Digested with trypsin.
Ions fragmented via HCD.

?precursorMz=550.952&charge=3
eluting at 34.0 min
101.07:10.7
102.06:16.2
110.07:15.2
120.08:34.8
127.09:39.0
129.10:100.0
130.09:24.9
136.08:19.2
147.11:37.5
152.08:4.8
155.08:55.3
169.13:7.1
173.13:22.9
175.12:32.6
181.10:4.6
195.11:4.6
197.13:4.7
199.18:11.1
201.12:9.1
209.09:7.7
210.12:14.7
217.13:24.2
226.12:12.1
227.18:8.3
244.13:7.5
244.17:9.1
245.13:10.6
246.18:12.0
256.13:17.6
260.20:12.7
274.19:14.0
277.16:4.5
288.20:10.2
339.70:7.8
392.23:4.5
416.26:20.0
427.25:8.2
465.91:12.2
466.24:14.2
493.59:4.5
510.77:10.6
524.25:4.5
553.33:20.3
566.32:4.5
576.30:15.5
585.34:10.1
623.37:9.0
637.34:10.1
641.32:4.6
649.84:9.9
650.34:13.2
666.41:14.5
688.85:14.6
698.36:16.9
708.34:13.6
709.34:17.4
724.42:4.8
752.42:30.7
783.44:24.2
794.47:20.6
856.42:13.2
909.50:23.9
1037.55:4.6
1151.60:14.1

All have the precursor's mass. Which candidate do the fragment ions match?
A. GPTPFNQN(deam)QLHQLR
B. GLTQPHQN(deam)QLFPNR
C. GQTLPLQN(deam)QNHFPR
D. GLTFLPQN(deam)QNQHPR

A = GPTPFNQN(deam)QLHQLR. Compare the matched b and y ions: 15 for A, 1 for B, 2 for C and 1 for D.

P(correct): 98%
Matched peaks: y1 at 175.12, y2 at 288.20, y3 at 416.26, y4 at 553.33, y4²⁺ at 277.16, y5 at 666.41, y6 at 794.47, y7 at 909.50, y8 at 1037.55, y9 at 1151.60, y9²⁺ at 576.30, y10²⁺ at 649.84, y11²⁺ at 698.36, y11³⁺ at 465.91, b2 at 155.08, b3 at 256.13, y8-NH3²⁺ at 510.77, a2 at 127.09, immonium Q at 101.07, immonium H at 110.07, immonium F at 120.08, y11³⁺ 13C at 466.24, y10²⁺ 13C at 650.34